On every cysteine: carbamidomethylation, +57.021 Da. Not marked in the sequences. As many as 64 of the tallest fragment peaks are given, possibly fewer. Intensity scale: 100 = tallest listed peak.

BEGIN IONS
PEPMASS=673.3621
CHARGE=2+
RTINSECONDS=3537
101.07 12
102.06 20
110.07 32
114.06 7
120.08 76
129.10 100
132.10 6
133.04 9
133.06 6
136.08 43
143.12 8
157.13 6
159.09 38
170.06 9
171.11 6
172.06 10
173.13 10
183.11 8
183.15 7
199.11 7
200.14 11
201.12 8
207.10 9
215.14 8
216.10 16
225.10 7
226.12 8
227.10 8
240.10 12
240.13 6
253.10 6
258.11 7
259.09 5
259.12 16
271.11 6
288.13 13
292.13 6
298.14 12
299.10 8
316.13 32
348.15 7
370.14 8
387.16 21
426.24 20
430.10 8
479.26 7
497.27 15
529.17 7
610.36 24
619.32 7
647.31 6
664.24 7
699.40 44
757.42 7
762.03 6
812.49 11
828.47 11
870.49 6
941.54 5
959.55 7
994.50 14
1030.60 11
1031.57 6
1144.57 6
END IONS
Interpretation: WEAFLPEAKAIA [strong, 90%]
Calculated mass: 1344.7078 Da
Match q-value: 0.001
Protein: Sorting nexin-2 (Snx2, Q9CWK8)
Order not fixed by the main ion series: W1-E2, P6-A12
Matched peaks: 699.40 y7, 812.49 y8, 959.55 y9, 1030.60 y10, 316.13 b2, 387.16 b3, 647.31 b5, 941.54 y9-H2O, 288.13 a2, 619.32 a5, 298.14 internal PEA, 348.15 internal EAF, 426.24 internal PEAK, 497.27 internal PEAKA, 610.36 internal PEAKAI, 102.06 Imm-E, 120.08 Imm-F, 159.09 Imm-W

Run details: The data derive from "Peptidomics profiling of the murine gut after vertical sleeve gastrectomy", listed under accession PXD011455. The sample is from Mus musculus. Conditions of this sample: extract: 80% acetonitrile supernatant, HLB solid phase extraction, reduced and alkylated peptides. No protease was added before measurement. The experiment used Q Exactive as its mass spectrometer.